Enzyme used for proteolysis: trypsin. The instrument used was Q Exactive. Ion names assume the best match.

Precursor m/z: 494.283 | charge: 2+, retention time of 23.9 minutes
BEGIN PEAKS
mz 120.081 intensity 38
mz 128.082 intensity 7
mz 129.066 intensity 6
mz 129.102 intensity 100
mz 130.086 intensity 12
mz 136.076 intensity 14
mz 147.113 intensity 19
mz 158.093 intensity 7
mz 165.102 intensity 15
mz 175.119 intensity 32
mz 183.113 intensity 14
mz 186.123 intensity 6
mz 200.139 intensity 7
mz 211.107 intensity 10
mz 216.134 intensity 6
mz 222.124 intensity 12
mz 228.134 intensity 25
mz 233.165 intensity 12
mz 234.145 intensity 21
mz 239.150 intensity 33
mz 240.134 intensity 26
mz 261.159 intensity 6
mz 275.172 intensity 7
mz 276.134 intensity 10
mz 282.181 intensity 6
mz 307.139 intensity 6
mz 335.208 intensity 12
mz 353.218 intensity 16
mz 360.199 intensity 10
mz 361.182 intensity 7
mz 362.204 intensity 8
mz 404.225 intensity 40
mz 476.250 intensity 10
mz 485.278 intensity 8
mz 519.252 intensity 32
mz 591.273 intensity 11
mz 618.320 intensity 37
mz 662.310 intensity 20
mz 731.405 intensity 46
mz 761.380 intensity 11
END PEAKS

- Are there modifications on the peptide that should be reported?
  Negative.

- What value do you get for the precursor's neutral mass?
  The neutral mass is 986.551 Da, from (m/z − 1.00728) × 2.

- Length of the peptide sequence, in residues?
  Its length is 9 residues.

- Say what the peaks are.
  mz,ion
158.093,y1-NH3
175.119,y1
239.150,b2-H2O
240.134,b2-NH3
353.218,b3-NH3
404.225,y4
485.278,prec-H2O²⁺
519.252,y5
618.320,y6
731.405,y7

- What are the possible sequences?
  QKLVDTAGR
Reliability: 99%

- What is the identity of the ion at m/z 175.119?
  The ion y1 accounts for m/z 175.119: the last residue (R), charge 1+.

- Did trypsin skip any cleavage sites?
  1 missed: after K2.